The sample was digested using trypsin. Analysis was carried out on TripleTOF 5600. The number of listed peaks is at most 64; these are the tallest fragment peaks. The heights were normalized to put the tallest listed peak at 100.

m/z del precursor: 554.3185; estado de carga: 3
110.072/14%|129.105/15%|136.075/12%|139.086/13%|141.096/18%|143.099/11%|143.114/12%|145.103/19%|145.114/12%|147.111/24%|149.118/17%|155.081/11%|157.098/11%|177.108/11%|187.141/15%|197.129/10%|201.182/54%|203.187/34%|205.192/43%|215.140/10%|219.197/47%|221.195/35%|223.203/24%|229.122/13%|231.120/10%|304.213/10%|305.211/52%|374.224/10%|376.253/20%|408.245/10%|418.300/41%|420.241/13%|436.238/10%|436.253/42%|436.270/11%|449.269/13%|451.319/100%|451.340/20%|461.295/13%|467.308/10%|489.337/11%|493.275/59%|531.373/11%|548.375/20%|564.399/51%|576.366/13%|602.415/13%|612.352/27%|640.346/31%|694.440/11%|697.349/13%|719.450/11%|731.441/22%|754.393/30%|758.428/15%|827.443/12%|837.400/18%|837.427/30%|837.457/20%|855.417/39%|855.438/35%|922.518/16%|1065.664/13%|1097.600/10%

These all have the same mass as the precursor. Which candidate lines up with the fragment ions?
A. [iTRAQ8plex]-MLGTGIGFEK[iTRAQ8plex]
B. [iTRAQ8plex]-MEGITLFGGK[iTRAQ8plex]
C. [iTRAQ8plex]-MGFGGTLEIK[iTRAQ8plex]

C. Tally of matched b and y ions: 3 for A, 2 for B and 7 for C.

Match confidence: confident, 99%
Labelled peaks: 451.319 is y1, 493.275 is b2, 305.211 is whole tag, 564.399 is y2, 436.253 is b1, 855.438 is b6, 640.346 is b3, 754.393 is b5, 837.427 is b6-H2O, 612.352 is a3, 827.443 is a6